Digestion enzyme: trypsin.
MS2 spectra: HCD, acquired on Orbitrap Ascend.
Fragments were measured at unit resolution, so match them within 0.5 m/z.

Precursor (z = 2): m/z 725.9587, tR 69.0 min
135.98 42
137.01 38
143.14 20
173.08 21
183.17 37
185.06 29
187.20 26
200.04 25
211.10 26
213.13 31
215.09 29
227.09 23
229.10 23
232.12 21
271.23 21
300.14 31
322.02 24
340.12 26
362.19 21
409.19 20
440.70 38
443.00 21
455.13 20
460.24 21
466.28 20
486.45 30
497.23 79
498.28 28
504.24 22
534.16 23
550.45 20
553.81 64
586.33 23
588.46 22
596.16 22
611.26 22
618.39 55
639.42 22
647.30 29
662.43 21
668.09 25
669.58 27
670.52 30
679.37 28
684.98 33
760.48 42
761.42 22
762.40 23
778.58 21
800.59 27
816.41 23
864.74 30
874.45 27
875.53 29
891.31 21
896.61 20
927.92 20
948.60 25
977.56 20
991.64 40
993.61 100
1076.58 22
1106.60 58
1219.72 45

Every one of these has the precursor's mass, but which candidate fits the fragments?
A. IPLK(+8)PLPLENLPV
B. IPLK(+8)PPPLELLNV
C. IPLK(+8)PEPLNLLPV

B.

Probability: 99%
Matched peaks: a2 = 183.17, b2 = 211.10, y2-NH3 = 215.09, y2 = 232.12, b4 = 460.24, b9^2 = 497.23, b10^2 = 553.81, y12^2 = 669.58, b8 = 864.74, y9 = 991.64, b9 = 993.61, b10 = 1106.60, b11 = 1219.72